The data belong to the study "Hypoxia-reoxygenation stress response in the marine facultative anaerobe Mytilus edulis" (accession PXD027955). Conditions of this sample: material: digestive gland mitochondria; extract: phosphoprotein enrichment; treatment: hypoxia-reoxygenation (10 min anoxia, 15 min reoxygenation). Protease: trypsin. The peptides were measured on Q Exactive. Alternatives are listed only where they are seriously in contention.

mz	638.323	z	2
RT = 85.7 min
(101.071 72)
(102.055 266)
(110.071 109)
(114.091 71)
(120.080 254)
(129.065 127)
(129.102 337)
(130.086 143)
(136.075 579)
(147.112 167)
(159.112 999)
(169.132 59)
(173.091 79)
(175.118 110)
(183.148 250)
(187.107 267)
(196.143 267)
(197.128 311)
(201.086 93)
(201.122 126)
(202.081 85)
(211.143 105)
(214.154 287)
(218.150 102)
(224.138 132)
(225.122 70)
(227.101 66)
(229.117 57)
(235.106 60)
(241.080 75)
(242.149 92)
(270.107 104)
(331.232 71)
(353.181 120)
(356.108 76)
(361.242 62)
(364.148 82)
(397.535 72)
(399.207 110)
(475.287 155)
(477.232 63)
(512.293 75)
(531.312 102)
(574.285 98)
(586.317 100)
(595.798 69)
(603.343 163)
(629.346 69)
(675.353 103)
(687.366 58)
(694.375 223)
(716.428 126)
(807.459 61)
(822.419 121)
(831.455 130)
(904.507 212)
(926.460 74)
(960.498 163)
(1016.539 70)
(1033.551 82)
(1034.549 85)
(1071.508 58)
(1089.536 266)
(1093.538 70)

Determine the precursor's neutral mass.
The neutral mass is 1274.631 Da, from (m/z − 1.00728) × 2.

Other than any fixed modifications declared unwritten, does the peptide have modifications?
No, there is none to report.

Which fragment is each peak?
imm(Q) at 101.07, imm(E) at 102.06, y1-H2O at 129.10, y1-NH3 at 130.09, y1 at 147.11, a2 at 159.11, b2 at 187.11, y3 at 361.24, y4 at 475.29, y5-NH3 at 586.32, y5 at 603.34, y6 at 716.43, y7 at 831.46, y8 at 960.50, y9 at 1089.54

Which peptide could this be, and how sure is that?
SVEEDIQNTLK, near certain, 99%
Looks chimeric with: QIEPIYAELAK (2+), giving y2 at 218.15, b2 at 242.15, y3 at 331.23, y5 at 531.31, y6 at 694.38, y7 at 807.46, y8 at 904.51, y9 at 1033.55